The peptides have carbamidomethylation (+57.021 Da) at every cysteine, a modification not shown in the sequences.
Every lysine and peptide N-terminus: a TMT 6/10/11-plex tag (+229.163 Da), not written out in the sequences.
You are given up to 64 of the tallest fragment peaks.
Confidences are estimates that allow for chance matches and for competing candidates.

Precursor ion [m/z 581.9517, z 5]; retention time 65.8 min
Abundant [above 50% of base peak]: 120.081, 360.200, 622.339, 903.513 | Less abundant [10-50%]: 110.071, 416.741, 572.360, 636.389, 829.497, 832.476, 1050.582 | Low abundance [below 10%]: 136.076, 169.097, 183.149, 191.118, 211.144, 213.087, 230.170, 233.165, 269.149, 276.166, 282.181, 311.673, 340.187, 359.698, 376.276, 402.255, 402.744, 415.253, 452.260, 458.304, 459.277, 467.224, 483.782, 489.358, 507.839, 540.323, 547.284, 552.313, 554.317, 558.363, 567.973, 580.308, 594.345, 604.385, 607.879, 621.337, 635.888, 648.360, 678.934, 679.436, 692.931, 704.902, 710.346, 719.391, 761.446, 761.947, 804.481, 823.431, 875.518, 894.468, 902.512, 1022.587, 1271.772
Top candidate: KQVTVEAGILLTDLHPQLDK
Conf.: high, 98%
Runners-up: none in contention
Modified residues: only the fixed ones; Formula: C123[13C]12H228N29[15N]3O37; Mass error: -1.2 ppm; Bonds covered: 13 of 19; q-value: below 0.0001; Organism: Mus musculus; Measured neutral mass: 2904.722 Da; Order taken from the database: K1-T4, T12-D13, P16-Q17, L18-D19
Ion assignments:
m/z 376.276: y1
m/z 604.385: y3
m/z 829.497: y5
m/z 415.253: y5(2+)
m/z 483.782: y6(2+)
m/z 540.323: y7(2+)
m/z 648.360: y9(2+)
m/z 704.902: y10(2+)
m/z 761.446: y11(2+)
m/z 458.304: b4(2+)
m/z 507.839: b5(2+)
m/z 572.360: b6(2+)
m/z 607.879: b7(2+)
m/z 1271.772: b8
m/z 636.389: b8(2+)
m/z 692.931: b9(2+)
m/z 467.224: int TDLH
m/z 110.071: immonium H
m/z 230.170: whole tag
m/z 761.947: y11(2+) iso1

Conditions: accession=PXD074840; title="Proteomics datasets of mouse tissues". Taxonomy: Mus musculus. Sample conditions: strain: C57BL/6N; sex: male and female mixed in TMT set. The enzyme used for digestion was trypsin. Spectra were recorded on Orbitrap Exploris 240 using HCD fragmentation.